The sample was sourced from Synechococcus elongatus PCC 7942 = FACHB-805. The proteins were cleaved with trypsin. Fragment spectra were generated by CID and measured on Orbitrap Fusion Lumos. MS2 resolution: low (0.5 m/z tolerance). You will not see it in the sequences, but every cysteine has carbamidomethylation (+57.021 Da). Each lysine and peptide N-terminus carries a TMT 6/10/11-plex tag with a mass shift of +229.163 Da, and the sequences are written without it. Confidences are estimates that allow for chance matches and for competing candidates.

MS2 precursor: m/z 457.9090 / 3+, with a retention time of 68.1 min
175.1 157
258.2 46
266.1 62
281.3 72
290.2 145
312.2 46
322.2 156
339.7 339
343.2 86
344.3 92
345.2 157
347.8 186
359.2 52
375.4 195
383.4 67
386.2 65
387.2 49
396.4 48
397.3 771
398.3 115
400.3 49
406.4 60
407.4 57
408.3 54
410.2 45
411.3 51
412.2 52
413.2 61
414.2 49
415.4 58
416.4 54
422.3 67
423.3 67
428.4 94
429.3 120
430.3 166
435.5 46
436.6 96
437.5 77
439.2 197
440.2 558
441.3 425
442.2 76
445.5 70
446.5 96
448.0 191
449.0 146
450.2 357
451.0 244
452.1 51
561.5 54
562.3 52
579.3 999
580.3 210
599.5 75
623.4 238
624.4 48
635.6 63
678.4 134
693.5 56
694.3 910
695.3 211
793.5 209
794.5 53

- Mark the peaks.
  175.1 = y1 | 290.2 = y4²⁺ | 322.2 = y2 | 339.7 = y5²⁺ | 347.8 = b4²⁺ | 375.4 = y6²⁺ | 397.3 = b5²⁺ | 440.2 = y7²⁺ | 450.2 = y3 | 579.3 = y4 | 580.3 = y4 13C | 623.4 = b3 | 624.4 = b3 13C | 678.4 = y5 | 694.3 = b4 | 695.3 = b4 13C | 793.5 = b5 | 794.5 = b5 13C

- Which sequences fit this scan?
  * YTEAVEQFR (0.99)

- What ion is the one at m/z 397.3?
  The signal at m/z 397.3 is annotated b5²⁺: the first 5 residues (YTEAV), charge 2+.

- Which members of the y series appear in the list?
  y1, y2, y3, y4, y5, y6 and y7.

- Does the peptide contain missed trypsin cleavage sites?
  Missed cleavages: none.

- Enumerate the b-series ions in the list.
  b3, b4 and b5.